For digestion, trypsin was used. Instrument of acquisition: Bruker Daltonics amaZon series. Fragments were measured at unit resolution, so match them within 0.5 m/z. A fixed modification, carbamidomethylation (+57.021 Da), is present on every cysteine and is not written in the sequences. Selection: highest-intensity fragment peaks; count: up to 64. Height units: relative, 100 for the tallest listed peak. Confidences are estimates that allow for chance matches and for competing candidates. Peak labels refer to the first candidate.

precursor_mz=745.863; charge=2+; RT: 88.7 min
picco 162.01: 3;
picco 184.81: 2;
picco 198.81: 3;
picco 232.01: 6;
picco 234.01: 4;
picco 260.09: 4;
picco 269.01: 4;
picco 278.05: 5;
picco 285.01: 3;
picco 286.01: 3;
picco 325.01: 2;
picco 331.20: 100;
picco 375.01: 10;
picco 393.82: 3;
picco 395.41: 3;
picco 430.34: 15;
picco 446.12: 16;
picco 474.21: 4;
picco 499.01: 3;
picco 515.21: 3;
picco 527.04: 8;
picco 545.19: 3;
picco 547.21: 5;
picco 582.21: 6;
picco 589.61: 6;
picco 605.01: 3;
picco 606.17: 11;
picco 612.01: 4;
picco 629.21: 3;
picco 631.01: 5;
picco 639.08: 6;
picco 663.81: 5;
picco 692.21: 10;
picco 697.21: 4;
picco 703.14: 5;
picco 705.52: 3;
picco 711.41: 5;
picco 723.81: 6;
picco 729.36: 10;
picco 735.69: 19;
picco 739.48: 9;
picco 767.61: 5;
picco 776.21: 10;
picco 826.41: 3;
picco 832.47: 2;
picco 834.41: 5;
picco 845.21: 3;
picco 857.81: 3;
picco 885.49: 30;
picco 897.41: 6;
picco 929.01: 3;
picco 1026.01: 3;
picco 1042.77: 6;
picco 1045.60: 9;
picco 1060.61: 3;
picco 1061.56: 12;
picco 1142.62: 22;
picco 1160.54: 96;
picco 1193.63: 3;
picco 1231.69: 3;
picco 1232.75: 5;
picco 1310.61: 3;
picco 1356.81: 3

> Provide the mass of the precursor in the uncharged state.
It is 1489.711 Da, since (m/z − 1.00728) × 2 gives that value.

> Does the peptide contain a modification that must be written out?
No, nothing to report.

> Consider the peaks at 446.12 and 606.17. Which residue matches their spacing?
Subtraction gives 160.05, which matches the residue mass of cysteine (C) with carbamidomethylation (160.03).

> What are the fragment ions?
{"234.01": "y2 +SK", "331.20": "y3 +P", "430.34": "y4 +V", "885.49": "y8", "1045.60": "y9 +C", "1231.69": "y11 +DA", "260.09": "b2 +CV", "375.01": "b3 +D", "446.12": "b4 +A", "606.17": "b5 +C", "703.14": "b6 +P", "834.41": "b7 +M", "1061.56": "b9 +NL", "1160.54": "b10 +V", "1142.62": "b10-H2O", "232.01": "a2"}

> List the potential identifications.
CVDACPMNLVPSK (99%)

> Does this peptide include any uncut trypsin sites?
Missed cleavages: none.

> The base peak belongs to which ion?
m/z 331.20 is y3: the last 3 residues (PSK), charge 1+.

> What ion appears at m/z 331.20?
m/z 331.20 corresponds to y3, i.e. the last 3 residues (PSK), charge 1+.